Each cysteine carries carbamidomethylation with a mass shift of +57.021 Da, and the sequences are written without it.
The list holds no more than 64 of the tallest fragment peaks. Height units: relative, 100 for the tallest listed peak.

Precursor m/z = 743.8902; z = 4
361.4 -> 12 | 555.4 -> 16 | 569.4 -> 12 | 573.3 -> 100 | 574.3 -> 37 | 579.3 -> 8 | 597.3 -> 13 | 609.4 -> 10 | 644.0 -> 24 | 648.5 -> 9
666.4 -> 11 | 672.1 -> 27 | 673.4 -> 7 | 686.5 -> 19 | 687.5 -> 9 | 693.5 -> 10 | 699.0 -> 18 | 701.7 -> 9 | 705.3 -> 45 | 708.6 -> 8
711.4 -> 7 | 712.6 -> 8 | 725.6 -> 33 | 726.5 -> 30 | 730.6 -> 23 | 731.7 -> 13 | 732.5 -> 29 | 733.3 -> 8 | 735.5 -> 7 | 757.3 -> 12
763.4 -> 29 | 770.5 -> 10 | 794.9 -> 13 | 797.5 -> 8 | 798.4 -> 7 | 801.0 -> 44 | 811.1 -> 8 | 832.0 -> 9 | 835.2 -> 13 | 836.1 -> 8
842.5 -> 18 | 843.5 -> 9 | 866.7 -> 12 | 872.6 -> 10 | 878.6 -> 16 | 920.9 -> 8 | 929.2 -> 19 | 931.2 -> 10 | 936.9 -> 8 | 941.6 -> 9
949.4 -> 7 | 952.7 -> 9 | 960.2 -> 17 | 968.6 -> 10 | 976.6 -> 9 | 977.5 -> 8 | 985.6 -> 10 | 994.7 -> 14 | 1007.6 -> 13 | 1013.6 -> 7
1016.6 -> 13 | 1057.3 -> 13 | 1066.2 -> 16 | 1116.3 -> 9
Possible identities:
- LSTGAIEEAIMTSEDIAEVAVVGIPDTLK (confidence 99%)
Modifications: none; Molecular formula: C129H218N30O47S; Calculated monoisotopic mass: 2971.5311 Da; Error: +0.2 ppm; Share of listed intensity explained: 36%; Bonds covered: 11 of 28; Residues the ladder does not order: L1-A9, D15-A20, V22-G23, P25-D26, T27-K29
Peak assignments:
361.4: y3
555.4: y5-H2O
573.3: y5
574.3: y5 isotope
686.5: y6
687.5: y6 isotope
770.5: y15^2
835.2: y16^2
842.5: y8
843.5: y8 isotope
872.6: b9
878.6: y17^2
929.2: y18^2
941.6: y9
985.6: b10
994.7: y19^2
1007.6: b20-H2O^2
1016.6: b20^2
1066.2: b21^2

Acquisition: The sample was sourced from Magallana gigas. The sample: material: gill mitochondria; extract: phosphoprotein-enriched mitochondrial proteins. Peptides were generated by digestion with trypsin. Fragments were measured at unit resolution, so match them within 0.5 m/z.